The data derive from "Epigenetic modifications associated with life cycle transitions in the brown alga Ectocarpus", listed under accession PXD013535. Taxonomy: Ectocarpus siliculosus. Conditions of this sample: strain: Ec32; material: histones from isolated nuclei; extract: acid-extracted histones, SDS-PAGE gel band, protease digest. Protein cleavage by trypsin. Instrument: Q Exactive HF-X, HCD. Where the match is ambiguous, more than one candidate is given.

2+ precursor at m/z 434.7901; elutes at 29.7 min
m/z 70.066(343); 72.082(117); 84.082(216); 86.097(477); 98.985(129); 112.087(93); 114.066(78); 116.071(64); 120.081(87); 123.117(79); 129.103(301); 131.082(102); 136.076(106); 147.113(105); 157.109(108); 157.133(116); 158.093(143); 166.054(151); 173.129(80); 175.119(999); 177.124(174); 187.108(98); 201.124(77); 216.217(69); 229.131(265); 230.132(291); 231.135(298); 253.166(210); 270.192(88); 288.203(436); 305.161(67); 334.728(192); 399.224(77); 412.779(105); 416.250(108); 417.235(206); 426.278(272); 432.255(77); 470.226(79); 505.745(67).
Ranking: {"RLPTLLR": "tentative, 60%"}
Precursor neutral mass: 867.566 Da
Interpreted peaks: 175.119 = y1, 86.097 = imm L/I, 288.203 = y2, 70.066 = imm P, 426.278 = parent-NH3++, 253.166 = b2-NH3, 158.093 = y1-NH3, 157.109 = y1-H2O, 112.087 = imm R-NH3, 270.192 = b2